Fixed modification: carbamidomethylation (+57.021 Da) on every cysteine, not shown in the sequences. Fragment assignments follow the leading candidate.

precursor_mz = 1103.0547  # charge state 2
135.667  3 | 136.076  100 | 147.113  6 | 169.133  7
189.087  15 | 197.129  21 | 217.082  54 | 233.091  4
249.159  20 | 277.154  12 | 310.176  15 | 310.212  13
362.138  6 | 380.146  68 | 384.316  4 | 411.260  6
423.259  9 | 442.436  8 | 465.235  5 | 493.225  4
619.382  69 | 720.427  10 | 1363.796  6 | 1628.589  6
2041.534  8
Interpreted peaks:
y1: 147.113
y2: 310.176
y3: 423.259
y5: 619.382
y6: 720.427
b2: 217.082
b3: 380.146
b4: 493.225
b3-H2O: 362.138
a2: 189.087
a4: 465.235
int. PV-CO: 169.133
int. PV: 197.129
int. YL-CO: 249.159
int. YL: 277.154
int. PVL: 310.212
int. LTPV: 411.260
imm. Y: 136.076
Candidate peptides:
1) SEYLYSANDESLLTPVLYK (probable)
Modified residues: none | Formula: C101H153N21O34 | Calculated mass: 2204.0889 Da | Bond coverage: 8 of 18 | Observed mass: 2204.095 Da | Residues the ladder does not order: S1-E2, Y5-L13, P15-V16

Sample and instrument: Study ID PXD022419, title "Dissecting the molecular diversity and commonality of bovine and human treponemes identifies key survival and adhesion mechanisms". The sample: material: cell pellet. The proteins underwent trypsin digestion. The experiment used Q Exactive as its mass spectrometer.